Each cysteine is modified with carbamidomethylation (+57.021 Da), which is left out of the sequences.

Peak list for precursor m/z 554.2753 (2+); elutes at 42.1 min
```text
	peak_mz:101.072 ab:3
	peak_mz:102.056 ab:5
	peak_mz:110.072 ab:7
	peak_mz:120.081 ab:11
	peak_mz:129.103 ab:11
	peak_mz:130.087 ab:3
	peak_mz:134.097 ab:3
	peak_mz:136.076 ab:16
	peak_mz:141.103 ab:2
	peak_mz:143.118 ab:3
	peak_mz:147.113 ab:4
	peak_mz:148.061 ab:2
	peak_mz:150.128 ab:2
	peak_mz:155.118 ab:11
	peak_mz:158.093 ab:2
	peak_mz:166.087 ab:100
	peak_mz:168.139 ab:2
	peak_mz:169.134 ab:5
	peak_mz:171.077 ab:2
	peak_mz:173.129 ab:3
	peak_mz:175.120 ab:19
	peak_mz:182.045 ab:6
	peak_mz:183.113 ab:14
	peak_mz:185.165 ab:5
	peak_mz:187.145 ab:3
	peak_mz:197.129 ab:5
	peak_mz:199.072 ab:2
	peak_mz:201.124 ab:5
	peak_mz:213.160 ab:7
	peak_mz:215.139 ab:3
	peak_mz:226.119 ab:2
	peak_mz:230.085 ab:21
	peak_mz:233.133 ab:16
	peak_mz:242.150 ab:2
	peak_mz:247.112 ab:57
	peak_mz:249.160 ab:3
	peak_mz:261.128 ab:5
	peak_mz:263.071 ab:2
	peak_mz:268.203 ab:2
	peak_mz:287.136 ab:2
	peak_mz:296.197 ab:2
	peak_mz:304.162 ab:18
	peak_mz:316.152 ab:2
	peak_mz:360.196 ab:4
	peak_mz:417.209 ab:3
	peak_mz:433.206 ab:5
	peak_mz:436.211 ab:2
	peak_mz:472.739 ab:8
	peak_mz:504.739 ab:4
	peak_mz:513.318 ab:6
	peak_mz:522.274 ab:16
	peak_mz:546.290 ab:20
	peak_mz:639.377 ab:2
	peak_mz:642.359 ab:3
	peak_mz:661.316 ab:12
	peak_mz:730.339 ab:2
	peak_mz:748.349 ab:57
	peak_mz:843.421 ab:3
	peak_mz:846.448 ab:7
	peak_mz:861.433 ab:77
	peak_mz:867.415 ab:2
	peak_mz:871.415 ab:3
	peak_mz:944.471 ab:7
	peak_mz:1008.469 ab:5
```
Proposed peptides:
#1 VM(+15.99)ISDLEER [near certain]
Mods: oxidation on M2; Elemental formula: C45H78N12O18S; Calculated monoisotopic mass: 1106.5278 Da; Precursor mass error: +7.5 ppm; Matched intensity: 57%; Cleavages seen: 8 of 8; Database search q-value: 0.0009; Neutral mass: 1106.536 Da; Termini: one end was not made by the enzyme; Residues whose order the peaks leave open: none
What each peak is: 861.43 [y7], 748.35 [y6], 247.11 [b2], 546.29 [y4], 175.12 [y1], 304.16 [y2], 522.27 [p-CH4SO(2+)], 233.13 [internal M(+15.99)I-CO], 183.11 [b2-CH4SO], 661.32 [y5], 472.74 [y8-CH4SO(2+)], 944.47 [y8-CH4SO], 433.21 [y3], 261.13 [internal M(+15.99)I], 102.06 [E immonium], 1008.47 [y8], 201.12 [internal IS], 504.74 [y8(2+)], 360.20 [b3], 173.13 [internal IS-CO], 843.42 [y7-H2O], 158.09 [y1-NH3], 316.15 [internal ISD], 296.20 [b3-CH4SO], 730.34 [y6-H2O], 287.14 [y2-NH3]

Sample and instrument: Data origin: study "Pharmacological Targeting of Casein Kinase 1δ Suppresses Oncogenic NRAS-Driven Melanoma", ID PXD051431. The sample comes from Homo sapiens. Recorded for this sample: strain: SK-MEL-103; material: cells; treatment: bait: FLAG-S-NRAS Q61R; extract: tandem affinity purification (anti-FLAG then S-protein). Enzyme: trypsin. Tandem mass spectra were obtained on Q Exactive by means of HCD fragmentation.